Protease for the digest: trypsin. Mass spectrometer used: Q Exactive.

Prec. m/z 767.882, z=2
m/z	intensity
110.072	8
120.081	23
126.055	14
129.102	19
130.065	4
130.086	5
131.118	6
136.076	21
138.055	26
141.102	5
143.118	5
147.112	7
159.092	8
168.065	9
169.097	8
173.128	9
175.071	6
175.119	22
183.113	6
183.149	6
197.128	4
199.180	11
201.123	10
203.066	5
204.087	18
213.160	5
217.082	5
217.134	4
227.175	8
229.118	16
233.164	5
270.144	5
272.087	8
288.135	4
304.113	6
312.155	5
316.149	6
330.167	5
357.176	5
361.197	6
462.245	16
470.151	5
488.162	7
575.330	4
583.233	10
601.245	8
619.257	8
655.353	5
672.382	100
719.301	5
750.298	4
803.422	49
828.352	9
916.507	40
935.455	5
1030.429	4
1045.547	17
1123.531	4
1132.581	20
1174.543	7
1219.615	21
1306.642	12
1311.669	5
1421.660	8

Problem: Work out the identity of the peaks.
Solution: 159.092: Imm-W, 175.071: int. SS, 175.119: y1, 201.123: a2, 203.066: int. N(deam)S, 217.082: int. SE, 229.118: b2, 288.135: int. TW, 304.113: int. SSE, 312.155: int. SEL-H2O, 316.149: b3, 330.167: int. SEL, 361.197: y2, 462.245: y3, 575.330: y4, 601.245: b6-H2O, 619.257: b6, 655.353: y5-NH3, 672.382: y5, 803.422: y6, 916.507: y7, 1045.547: y8, 1132.581: y9, 1219.615: y10, 1306.642: y11, 1421.660: y12

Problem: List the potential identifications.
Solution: LN(deam)SSSELMPITWR - 98%

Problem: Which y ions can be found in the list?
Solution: y1, y2, y3, y4, y5, y6, y7, y8, y9, y10, y11 and y12.

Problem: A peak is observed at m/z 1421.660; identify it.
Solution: The peak at m/z 1421.660 is y12: the last 12 residues (NSSSELMPITWR), charge 1+.

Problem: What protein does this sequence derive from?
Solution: Glycine cleavage system P protein (gldc, A0A8C4I757), residues 573 to 585.